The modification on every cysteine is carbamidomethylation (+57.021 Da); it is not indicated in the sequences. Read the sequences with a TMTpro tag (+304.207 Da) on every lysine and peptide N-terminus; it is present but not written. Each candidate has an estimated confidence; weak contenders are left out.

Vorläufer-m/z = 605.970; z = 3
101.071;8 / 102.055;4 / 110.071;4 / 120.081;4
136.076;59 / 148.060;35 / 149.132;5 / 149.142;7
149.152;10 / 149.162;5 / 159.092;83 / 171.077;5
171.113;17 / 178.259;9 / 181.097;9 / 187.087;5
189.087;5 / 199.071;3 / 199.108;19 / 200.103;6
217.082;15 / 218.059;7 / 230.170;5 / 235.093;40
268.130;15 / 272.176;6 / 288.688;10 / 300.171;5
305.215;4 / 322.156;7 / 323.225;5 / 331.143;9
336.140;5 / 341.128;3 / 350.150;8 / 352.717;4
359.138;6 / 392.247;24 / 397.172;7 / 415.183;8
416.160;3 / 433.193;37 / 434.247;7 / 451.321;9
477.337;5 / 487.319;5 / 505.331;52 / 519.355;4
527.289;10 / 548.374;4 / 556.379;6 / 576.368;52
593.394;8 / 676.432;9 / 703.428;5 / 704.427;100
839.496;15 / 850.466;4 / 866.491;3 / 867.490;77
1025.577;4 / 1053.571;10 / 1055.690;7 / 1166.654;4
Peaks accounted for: y(1) +E = 148.06, y(2) +S = 235.09, y(3) +T = 336.14, y(4) +P = 433.19, b(1) +S = 392.25, b(2) +I = 505.33, b(3) +A = 576.37, b(4) +Q = 704.43, b(5) +Y = 867.49, b(6) +W = 1053.57, b(7) +L = 1166.65, y(2)-H2O = 217.08, y(4)-H2O = 415.18, b(2)-H2O = 487.32, b(5)-NH3 = 850.47, a(2) = 477.34, a(3) = 548.37, a(4) = 676.43, a(5) = 839.50, a(6) = 1025.58, int(TS-H2O) = 171.08, int(LG) = 171.11, int(PT-H2O) = 181.10, int(TS) = 189.09, int(PT) = 199.11, int(AQ) = 200.10, int(GC) = 218.06, int(WL-CO) = 272.18, int(WL) = 300.17, int(YW-CO) = 322.16, int(LGC) = 331.14, int(CPT-H2O) = 341.13, int(YW) = 350.15, int(CPT) = 359.14, int(GCPT) = 416.16, imm(Q) = 101.07, imm(E) = 102.06, imm(Y) = 136.08, imm(W) = 159.09, intact tag = 305.22
Assignment: SIAQYWLGCPTSE, probability 0.99
Monoisotopic mass: 1814.8834 Da; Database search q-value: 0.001; Taxon: Mus musculus; Neutral mass: 1814.888 Da; Specificity: one end was not made by the enzyme; Stretches of unproven order: G8-C9

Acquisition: Organism(s): Mus musculus. Experimental condition: material: heart. Protein cleavage by trypsin. The peptide ions were fragmented by HCD; the mass spectrometer was Orbitrap Fusion Lumos.